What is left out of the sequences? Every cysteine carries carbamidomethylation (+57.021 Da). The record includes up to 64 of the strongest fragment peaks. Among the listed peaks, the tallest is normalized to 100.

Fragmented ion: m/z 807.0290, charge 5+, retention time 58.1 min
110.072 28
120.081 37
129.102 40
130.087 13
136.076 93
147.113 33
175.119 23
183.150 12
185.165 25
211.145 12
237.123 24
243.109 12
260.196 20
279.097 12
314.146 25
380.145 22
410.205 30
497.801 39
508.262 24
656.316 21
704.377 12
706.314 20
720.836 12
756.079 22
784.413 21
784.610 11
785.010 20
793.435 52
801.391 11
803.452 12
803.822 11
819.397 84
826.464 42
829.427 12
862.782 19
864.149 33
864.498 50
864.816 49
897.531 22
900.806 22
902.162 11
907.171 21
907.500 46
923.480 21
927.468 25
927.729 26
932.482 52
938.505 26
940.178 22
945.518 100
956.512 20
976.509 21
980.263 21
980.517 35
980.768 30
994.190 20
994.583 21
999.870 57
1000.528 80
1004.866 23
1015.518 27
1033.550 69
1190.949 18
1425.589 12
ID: IPIHNEDITYDELVLMMQRVFRGKLLSNDEVTIK with an M+1 precursor
Posterior probability: 0.85
Other possibilities: anything else (confidence 0.15)
PTMs: none
Elemental formula: C179H293N47O54S2
Calculated mass: 4029.1067 Da
Explained intensity: 58%
Cleavages seen: 14 of 33
Protein: Protein TFG (TFG, Q92734)
Organism: Homo sapiens
Residues the ladder does not order: I1-P2, I3-E6, L15-L25, L26-E30, V31-T32
Annotation: 110.072 (immonium H), 120.081 (immonium F), 129.102 (y1-H2O+), 130.087 (y1-NH3+), 136.076 (immonium Y), 147.113 (y1+), 183.150 (a2+), 211.145 (b2+), 260.196 (y2+), 279.097 (int YD), 380.145 (int TYD), 410.205 (b7++), 508.262 (b9-H2O++), 656.316 (b11++), 704.377 (b6+), 706.314 (int PIHNED), 720.836 (b12++), 793.435 (y20+++), 801.391 (b7-H2O+), 819.397 (b7+), 826.464 (y21+++), 864.149 (y22+++), 907.171 (y23+++), 907.500 (y23+++ M+1), 932.482 (b8+), 945.518 (y24+++), 999.870 (y25+++), 1000.528 (y9-H2O+), 1004.866 (b25+++), 1015.518 (b9-H2O+), 1190.949 (b30+++)

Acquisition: Taxonomy: Homo sapiens. Proteolysis: trypsin. Fragmentation was carried out by HCD.